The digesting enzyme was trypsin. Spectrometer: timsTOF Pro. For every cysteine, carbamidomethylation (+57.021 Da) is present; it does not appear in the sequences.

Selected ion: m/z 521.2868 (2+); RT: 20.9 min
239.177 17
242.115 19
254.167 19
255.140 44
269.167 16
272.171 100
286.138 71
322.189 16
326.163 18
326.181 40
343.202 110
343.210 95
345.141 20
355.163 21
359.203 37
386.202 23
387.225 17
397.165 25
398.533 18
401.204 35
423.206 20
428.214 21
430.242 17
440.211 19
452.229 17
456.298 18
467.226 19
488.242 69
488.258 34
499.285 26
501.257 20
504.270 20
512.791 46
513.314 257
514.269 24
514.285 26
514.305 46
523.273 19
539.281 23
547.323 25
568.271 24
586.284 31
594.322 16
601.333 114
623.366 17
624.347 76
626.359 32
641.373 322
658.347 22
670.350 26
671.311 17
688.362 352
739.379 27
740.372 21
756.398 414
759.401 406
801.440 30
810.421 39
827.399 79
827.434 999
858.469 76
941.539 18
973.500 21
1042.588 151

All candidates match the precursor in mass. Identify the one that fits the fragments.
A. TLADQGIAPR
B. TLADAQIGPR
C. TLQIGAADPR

A fits best. Matched b and y ion counts: 9 for A, 5 for B and 4 for C.

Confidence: almost certain, 99%
Fragment assignments: y2 272.171, y3-NH3 326.181, y3 343.210, b4 401.204, internal LADQ 428.214, y4 456.298, y5 513.314, b6-H2O 568.271, b6 586.284, y6-NH3 624.347, y6 641.373, y7-NH3 739.379, y7 756.398, y8-NH3 810.421, y8 827.434